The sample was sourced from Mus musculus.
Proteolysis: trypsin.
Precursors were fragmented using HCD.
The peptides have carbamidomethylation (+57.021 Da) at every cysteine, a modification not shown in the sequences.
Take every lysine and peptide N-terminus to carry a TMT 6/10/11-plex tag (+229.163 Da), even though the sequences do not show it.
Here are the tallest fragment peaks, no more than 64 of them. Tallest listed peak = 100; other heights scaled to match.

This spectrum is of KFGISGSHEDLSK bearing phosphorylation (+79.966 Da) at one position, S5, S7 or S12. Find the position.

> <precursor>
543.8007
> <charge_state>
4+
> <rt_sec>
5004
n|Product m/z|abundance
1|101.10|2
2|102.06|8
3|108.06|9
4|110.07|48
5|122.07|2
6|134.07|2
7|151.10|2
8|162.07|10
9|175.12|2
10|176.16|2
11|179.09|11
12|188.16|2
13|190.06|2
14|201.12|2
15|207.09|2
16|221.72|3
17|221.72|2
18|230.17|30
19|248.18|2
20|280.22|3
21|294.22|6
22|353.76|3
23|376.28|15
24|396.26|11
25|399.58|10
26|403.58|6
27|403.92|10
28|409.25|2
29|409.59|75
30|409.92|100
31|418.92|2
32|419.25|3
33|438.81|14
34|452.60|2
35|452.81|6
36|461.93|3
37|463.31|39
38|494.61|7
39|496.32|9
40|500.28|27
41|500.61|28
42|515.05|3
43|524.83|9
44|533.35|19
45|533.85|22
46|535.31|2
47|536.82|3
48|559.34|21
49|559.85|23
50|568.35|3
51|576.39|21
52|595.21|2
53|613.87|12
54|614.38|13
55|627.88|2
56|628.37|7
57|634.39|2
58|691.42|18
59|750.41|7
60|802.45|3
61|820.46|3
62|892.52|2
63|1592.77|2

The position is S7, as in KFGISGS(ph)HEDLSK. Localization to S7 is in line with b5 2+ at 496.32 and b6 2+ at 524.83; localization to S5 is not. Looking at y2 at 463.31, y3 at 576.39 and y4 at 691.42, the match is with S7, not with S12.

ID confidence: 0.98
Matched peaks:
376.28	y1
463.31	y2
576.39	y3
691.42	y4
820.46	y5
294.22	b1 2+
396.26	b3 2+
452.81	b4 2+
496.32	b5 2+
524.83	b6 2+
802.45	y5-H2O
559.34	b7-H3PO4 2+
627.88	b8-H3PO4 2+
102.06	imm. E
110.07	imm. H
230.17	cleaved tag
559.85	b7-H3PO4 2+ iso1